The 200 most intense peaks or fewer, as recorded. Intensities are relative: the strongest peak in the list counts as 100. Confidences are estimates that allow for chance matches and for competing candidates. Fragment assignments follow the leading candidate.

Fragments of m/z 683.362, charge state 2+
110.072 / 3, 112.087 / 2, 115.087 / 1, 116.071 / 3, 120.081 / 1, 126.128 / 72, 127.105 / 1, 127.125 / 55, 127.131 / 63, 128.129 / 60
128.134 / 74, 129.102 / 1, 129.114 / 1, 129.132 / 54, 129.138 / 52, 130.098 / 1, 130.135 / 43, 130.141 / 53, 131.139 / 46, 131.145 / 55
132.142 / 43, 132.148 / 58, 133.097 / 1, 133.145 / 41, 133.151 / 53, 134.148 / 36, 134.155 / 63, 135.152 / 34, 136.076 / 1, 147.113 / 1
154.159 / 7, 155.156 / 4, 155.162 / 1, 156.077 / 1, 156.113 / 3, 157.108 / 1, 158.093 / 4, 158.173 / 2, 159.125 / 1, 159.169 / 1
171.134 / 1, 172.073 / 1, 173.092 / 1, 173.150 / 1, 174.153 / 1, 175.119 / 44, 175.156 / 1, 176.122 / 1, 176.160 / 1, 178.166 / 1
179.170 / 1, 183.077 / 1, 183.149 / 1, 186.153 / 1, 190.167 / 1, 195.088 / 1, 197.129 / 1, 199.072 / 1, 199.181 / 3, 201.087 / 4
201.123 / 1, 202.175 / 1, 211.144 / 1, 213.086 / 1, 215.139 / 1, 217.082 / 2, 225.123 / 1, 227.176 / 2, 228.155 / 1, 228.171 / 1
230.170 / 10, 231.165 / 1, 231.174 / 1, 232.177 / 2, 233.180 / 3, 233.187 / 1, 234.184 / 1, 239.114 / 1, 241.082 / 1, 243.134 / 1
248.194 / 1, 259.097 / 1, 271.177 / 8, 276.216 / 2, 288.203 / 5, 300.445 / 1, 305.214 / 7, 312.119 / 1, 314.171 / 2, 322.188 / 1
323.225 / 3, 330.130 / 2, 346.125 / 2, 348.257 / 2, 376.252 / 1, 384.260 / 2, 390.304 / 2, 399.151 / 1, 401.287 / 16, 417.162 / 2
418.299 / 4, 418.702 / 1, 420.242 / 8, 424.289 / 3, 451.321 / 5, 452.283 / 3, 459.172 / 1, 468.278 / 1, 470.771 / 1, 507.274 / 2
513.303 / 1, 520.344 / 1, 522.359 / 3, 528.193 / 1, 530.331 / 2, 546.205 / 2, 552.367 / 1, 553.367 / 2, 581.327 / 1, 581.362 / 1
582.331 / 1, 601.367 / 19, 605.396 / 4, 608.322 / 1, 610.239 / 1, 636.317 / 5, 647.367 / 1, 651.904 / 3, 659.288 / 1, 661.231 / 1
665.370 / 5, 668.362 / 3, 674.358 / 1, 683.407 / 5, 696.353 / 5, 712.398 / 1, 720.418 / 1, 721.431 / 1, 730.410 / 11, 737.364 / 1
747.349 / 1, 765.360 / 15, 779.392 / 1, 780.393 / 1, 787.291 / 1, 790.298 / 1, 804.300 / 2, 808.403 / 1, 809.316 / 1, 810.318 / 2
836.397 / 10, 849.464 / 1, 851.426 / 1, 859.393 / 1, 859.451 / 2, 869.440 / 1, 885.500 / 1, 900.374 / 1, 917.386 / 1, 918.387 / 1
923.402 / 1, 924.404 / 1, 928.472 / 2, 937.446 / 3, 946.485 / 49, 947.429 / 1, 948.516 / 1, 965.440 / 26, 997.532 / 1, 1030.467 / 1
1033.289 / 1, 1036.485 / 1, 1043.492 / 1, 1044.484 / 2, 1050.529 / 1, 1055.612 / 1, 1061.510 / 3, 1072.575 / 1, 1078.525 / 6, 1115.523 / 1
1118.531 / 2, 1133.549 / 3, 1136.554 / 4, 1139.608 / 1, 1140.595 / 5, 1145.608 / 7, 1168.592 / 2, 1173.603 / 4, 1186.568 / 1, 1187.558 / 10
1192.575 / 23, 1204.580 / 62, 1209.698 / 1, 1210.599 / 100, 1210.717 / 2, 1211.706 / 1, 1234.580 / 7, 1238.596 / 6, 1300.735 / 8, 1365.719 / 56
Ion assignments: {"175.119": "y1", "288.203": "y2", "401.287": "y3", "530.331": "y4", "601.367": "y5", "730.410": "y6", "859.451": "y7", "946.485": "y8", "420.242": "b1", "507.274": "b2", "636.317": "b3", "765.360": "b4", "836.397": "b5", "965.440": "b6", "1078.525": "b7", "157.108": "y1-H2O", "158.093": "y1-NH3", "271.177": "y2-NH3", "384.260": "y3-NH3", "513.303": "y4-NH3", "712.398": "y6-H2O", "928.472": "y8-H2O", "747.349": "b4-H2O", "947.429": "b6-H2O", "1173.603": "b8-H2O", "608.322": "a3", "737.364": "a4", "808.403": "a5", "937.446": "a6", "1050.529": "a7", "674.358": "parent-H2O 2+", "1365.719": "parent", "312.119": "EEA-H2O internal", "314.171": "AEI internal", "330.130": "EEA internal", "346.125": "SEE internal", "417.162": "SEEA internal", "459.172": "EEAE internal", "112.087": "immonium R-NH3", "129.114": "immonium R", "305.214": "tag ion", "126.128": "reporter", "127.125": "reporter", "127.131": "reporter", "128.129": "reporter", "128.134": "reporter", "129.132": "reporter", "129.138": "reporter", "130.135": "reporter", "130.141": "reporter", "131.139": "reporter", "131.145": "reporter", "132.142": "reporter", "132.148": "reporter", "133.145": "reporter", "133.151": "reporter", "134.148": "reporter", "134.155": "reporter", "135.152": "reporter", "176.122": "y1 isotope"}
Peptide candidates:
* (+304.21)-DSEEAEIIR, 99%
Modifications: a TMTpro tag on the N-terminus
Monoisotopic mass: 1364.7108 Da
Explained intensity: 75%
Bond coverage: 8 of 8
Protein match: Poly [ADP-ribose] polymerase 1 (PARP1, P09874)

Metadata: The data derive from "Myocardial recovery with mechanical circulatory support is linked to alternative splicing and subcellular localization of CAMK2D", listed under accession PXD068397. Taxon: Homo sapiens. The digest was prepared with trypsin. MS instrument: Q Exactive HF-X. Fragments with a clear isotope pattern were recalculated as singly charged ions.